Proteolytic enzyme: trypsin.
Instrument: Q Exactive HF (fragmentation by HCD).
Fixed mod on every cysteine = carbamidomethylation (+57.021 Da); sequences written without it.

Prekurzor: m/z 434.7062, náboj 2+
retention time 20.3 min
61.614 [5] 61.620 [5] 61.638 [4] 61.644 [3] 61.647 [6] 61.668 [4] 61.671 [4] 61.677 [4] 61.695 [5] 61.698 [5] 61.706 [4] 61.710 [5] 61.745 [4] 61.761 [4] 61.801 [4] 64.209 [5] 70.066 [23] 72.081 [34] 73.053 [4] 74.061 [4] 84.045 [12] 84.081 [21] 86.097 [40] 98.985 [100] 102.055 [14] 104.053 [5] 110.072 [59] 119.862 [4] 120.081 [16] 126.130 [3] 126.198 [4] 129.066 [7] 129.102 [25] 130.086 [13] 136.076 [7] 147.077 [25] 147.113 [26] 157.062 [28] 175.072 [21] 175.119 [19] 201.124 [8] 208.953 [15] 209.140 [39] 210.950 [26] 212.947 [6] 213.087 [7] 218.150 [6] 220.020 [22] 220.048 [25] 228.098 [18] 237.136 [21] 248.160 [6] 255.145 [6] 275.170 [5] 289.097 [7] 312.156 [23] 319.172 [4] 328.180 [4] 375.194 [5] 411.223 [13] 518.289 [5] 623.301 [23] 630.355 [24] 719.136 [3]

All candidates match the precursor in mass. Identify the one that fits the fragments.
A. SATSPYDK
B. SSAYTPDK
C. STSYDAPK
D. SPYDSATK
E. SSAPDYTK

SSAPDYTK, candidate E. Number of matched b and y ions: 1 for A, 4 for B, 1 for C, 2 for D and 6 for E.

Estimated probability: 95%
Peaks accounted for: P immonium = 70.066, T immonium = 74.061, K-NH3 immonium = 84.081, y1-H2O = 129.102, y1-NH3 = 130.086, Y immonium = 136.076, a2 = 147.077, y1 = 147.113, b2-H2O = 157.062, b2 = 175.072, b3-H2O = 228.098, y2 = 248.160, y5++ = 312.156, y3 = 411.223, y5 = 623.301